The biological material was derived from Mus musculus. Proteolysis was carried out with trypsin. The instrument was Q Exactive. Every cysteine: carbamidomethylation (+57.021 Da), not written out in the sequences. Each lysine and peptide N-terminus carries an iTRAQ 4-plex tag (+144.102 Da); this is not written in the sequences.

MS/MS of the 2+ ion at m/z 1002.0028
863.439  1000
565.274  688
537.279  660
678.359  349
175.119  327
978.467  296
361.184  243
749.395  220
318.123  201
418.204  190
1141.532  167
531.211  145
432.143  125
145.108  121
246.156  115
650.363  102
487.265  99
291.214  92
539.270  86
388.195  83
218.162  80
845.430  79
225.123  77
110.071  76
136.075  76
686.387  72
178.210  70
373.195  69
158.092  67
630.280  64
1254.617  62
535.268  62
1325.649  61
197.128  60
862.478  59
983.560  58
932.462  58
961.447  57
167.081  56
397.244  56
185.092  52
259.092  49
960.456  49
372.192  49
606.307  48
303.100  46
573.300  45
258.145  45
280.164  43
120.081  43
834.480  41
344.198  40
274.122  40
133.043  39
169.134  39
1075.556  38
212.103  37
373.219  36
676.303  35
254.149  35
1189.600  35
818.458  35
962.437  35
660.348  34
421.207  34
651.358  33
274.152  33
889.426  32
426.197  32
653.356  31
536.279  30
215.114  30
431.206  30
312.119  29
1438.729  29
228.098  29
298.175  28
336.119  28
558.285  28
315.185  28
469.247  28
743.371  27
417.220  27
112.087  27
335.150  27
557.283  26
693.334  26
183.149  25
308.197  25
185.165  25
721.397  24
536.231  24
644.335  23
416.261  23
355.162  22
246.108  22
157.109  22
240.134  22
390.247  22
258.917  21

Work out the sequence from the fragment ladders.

The precursor at m/z 1002.0028, charge 2+, has a neutral mass of 2001.991 Da.

Starting from water plus a proton (19.018), the y series reads from the C-terminus:
y1 175.119: +156.101 = R
y2 335.150: +160.031 = C(+57.02)
y4 535.268: +200.118 = a mass that would fit L/I + S, or T + V
y5 606.307: +71.039 = A
y6 693.334: +87.027 = S
y8 863.439: +170.105 = a mass that would fit A + V, or G + L/I
y9 978.467: +115.028 = a gap consistent with D
y10 1141.532: +163.065 = Y
y11 1254.617: +113.085 = L/I
y12 1325.649: +71.032 = A
y13 1438.729: +113.080 = L/I
From the final y ion to the full peptide (MH+): 564.27 = unidentified residues

b series, N-terminal residue first, counted from a proton (1.007):
b1 246.156: +245.149 = T with the terminal +144.10
b2 361.184: +115.028 = D
b3 418.204: +57.020 = G
b4 565.274: +147.070 = F
b5 678.359: +113.085 = L/I
b6 749.395: +71.036 = A
b7 862.478: +113.083 = L/I

So far the sequence reads TDGFLALY[115.028][170.105]SA[200.118]CR, with masses in place of the unread parts. L is written for L/I.

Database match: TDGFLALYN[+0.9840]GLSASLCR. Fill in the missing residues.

Gap 115.028 -> N[+0.9840] (115.027)
Gap 170.105 -> GL (170.106)
Gap 200.118 -> SL (200.116)
Its calculated mass is 2001.995 Da, and the precursor gives 2001.991.

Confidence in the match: 99%
Labelled peaks:
m/z 112.087: Imm-R-17
m/z 120.081: Imm-F
m/z 133.043: Imm-C(cam)
m/z 136.075: Imm-Y
m/z 145.108: tag ion
m/z 157.109: y1-18
m/z 158.092: y1-17
m/z 175.119: y1
m/z 218.162: a1
m/z 228.098: int SAS-18
m/z 240.134: int GLS-18
m/z 246.108: int SAS
m/z 246.156: b1
m/z 258.145: int GLS
m/z 274.122: int LC
m/z 318.123: y2-17
m/z 335.150: y2
m/z 336.119: int YN[+0.9840]G
m/z 361.184: b2
m/z 418.204: b3
m/z 431.206: y3-17
m/z 535.268: y4
m/z 537.279: a4
m/z 565.274: b4
m/z 606.307: y5
m/z 650.363: a5
m/z 660.348: b5-18
m/z 676.303: y6-17
m/z 678.359: b5
m/z 693.334: y6
m/z 721.397: a6
m/z 749.395: b6
m/z 834.480: a7
m/z 845.430: y8-18
m/z 862.478: b7
m/z 863.439: y8
m/z 960.456: y9-18
m/z 961.447: y9-17
m/z 978.467: y9
m/z 1141.532: y10
m/z 1254.617: y11
m/z 1325.649: y12
m/z 1438.729: y13